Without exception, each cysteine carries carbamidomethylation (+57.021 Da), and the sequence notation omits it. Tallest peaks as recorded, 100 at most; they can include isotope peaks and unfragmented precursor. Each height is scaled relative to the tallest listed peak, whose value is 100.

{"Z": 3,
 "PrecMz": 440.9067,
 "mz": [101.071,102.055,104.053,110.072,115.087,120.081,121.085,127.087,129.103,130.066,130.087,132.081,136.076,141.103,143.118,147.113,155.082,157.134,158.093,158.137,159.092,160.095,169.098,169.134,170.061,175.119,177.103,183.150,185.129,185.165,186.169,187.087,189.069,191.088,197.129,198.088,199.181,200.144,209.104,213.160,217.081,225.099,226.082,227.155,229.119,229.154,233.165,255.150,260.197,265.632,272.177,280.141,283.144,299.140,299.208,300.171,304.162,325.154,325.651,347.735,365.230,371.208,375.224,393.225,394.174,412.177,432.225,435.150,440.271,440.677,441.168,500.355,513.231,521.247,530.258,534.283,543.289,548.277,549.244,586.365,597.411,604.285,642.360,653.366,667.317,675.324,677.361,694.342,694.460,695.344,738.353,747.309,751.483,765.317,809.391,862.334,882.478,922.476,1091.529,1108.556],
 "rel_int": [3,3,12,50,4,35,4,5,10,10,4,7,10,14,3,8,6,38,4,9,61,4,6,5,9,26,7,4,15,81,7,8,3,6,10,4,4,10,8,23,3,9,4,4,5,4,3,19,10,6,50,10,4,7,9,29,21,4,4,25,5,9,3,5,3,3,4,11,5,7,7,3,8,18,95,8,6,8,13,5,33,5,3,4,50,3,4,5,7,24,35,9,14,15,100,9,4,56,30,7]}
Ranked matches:
* VLWLAAHPEER, 0.99
PTMs: none | Calculated monoisotopic mass: 1319.6986 Da | Error: -0.3 ppm | Intensity explained: 60% | Protein: Glutathione-regulated potassium-efflux system ancillary protein KefF (kefF, A0ABY3Z1J0) | Location: 3-13 | Organism: Streptomyces rimosus | Neutral mass: 1319.698 Da | Stretches of unproven order: V1-L2, P8-E9
Matched peaks: 809.391 [y7], 530.258 [y4], 185.165 [a2], 159.092 [imm. W], 922.476 [y8], 272.177 [int. LW-CO], 667.317 [y5], 110.072 [imm. H], 157.134 [int. LA-CO], 738.353 [y6], 1091.529 [y9-NH3], 300.171 [int. LW], 175.119 [y1], 213.160 [b2], 304.162 [y2], 185.129 [int. LA], 280.141 [int. AAH], 371.208 [int. WLA], 158.137 [int. LA-CO M+1], 209.104 [int. AH], 513.231 [y4-NH3], 1108.556 [y9], 186.169 [a2 M+1], 265.632 [y4 2+], 393.225 [int. LAAH], 325.651 [y5-NH3 2+], 325.154 [y5-H2O 2+], 160.095 [imm. W M+1], 158.093 [y1-NH3], 102.055 [imm. E]

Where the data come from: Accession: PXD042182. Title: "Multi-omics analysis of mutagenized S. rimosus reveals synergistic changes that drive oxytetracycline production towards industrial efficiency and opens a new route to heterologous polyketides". Organism: Streptomyces rimosus subsp. rimosus. The proteins had been digested by trypsin. The instrument in this experiment was Q Exactive HF. These are deconvoluted peaks, so an ion of higher charge, the precursor included, can appear at its 1+ m/z.